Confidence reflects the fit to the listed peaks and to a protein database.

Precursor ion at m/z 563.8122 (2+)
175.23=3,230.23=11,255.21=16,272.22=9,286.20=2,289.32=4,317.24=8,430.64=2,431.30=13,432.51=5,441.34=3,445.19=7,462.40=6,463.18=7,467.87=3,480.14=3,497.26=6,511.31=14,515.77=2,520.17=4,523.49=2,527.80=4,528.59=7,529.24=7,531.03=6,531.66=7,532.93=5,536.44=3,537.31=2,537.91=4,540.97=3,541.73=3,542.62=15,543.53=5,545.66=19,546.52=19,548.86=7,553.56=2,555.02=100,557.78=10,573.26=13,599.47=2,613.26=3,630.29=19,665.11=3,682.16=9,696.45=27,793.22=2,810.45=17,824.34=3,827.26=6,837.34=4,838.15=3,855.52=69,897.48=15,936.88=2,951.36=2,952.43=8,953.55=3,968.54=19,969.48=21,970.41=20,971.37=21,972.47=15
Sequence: (tmt)-SQQGPQPR
Match probability: 0.99
Modified residues: a TMT 6/10/11-plex tag on the N-terminus
Bonds covered: 6 of 7
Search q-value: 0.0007
Protein match: Angiomotin-like protein 2 (Amotl2, Q8K371)
Species: Mus musculus
Identified fragments:
y1+: 175.23
y2-NH3+: 255.21
y2+: 272.22
a1+: 289.32
b1+: 317.24
b2+: 445.19
y4+: 497.26
precursor-H2O++: 555.02
b3+: 573.26
b4-NH3+: 613.26
b4+: 630.29
y6+: 682.16
y7+: 810.45
b6-H2O+: 837.34
b6+: 855.52
b7+: 952.43
b7+ 13C: 953.55

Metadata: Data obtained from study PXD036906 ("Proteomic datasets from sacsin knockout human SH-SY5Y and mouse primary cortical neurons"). Sample source (organism): Mus musculus. Enzyme: trypsin. Precursor fragmentation: CID. Fragment m/z values are accurate only to about 0.5.